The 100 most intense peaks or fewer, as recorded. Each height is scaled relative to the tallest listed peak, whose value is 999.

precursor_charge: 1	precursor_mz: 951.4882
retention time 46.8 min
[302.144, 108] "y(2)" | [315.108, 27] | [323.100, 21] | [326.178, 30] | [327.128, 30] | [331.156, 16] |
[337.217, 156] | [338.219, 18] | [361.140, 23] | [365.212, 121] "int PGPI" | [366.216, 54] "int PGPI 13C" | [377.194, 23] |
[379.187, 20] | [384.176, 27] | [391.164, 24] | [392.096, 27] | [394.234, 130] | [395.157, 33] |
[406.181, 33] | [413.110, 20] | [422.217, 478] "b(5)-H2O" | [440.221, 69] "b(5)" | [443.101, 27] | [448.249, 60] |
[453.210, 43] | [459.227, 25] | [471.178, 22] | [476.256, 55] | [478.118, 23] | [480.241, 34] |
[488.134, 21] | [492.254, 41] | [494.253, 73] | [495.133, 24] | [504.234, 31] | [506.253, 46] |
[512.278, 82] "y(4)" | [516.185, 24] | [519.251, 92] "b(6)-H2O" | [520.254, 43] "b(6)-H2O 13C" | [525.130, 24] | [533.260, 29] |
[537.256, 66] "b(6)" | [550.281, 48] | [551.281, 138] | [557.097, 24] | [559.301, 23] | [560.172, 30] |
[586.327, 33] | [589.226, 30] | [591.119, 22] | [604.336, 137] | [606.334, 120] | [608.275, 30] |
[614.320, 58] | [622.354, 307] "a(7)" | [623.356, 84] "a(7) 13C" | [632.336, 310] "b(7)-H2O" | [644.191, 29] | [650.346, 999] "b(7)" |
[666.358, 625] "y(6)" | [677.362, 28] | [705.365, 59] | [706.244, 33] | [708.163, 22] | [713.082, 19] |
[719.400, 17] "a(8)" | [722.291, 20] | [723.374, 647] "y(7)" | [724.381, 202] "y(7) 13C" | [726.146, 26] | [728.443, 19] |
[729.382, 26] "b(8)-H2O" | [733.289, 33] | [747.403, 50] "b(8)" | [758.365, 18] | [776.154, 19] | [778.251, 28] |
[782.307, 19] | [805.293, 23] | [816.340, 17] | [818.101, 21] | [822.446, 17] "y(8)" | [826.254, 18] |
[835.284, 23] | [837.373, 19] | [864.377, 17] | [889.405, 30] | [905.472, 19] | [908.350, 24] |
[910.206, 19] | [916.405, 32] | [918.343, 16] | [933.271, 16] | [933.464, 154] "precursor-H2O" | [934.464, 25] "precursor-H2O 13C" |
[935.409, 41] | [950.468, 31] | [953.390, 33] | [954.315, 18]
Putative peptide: EVGPGPIPW (high)
Precursor mass error: -5.5 ppm
Matched intensity: 63%
Backbone bonds with an ion: 7 of 8
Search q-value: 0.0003
Source protein: Solute carrier family 2, facilitated glucose transporter member 1 (SLC2A1, P11166)
Residues: 380-388
Measured neutral mass: 950.481 Da
Order not fixed by the main ion series: P4-G5

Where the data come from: Sample: Homo sapiens. The peptides were analyzed without enzymatic digestion. For these measurements the instrument was Bruker Daltonics timsTOF series.